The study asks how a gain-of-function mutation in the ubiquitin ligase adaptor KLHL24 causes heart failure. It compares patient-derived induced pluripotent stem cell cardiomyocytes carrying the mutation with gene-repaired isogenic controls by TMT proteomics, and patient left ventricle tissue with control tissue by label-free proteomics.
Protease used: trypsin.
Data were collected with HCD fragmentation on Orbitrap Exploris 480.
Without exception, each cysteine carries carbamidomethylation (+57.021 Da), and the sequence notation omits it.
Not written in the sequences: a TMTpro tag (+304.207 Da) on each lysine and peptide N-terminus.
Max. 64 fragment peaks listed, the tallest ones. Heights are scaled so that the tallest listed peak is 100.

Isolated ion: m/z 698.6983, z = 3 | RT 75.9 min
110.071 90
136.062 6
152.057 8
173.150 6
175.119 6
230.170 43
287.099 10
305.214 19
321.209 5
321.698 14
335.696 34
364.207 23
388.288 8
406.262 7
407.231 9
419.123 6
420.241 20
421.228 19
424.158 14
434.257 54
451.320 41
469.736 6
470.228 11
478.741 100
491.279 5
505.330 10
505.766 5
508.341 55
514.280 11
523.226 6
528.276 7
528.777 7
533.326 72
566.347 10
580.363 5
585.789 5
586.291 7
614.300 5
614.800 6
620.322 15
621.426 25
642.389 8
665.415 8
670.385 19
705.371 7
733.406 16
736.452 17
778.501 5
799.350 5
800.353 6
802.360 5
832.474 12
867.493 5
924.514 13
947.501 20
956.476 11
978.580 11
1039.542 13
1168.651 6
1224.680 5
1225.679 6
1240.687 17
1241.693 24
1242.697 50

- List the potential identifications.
  EVHGNDVDGMDLGK - very strong

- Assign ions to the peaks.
  imm. H	110.071
GND internal	287.099
whole tag	305.214
b3++	335.696
b4++	364.207
a1	406.262
DGMD internal	419.123
b5++	421.228
HGND internal	424.158
b1	434.257
y1	451.320
b6-H2O++	469.736
b6-NH3++	470.228
b6++	478.741
a2	505.330
y2	508.341
b7++	528.276
b7++ 13C	528.777
b2	533.326
b8++	585.789
b9++	614.300
b9++ 13C	614.800
y3	621.426
a3	642.389
b3	670.385
y4	736.452
y5	867.493
y6	924.514
b6	956.476
y7	1039.542

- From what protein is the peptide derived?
  Myozenin-2 (MYOZ2, Q9NPC6), residues 21 to 34.

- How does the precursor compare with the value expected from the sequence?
  The calculated m/z is 698.6976, so the error is +1.1 ppm.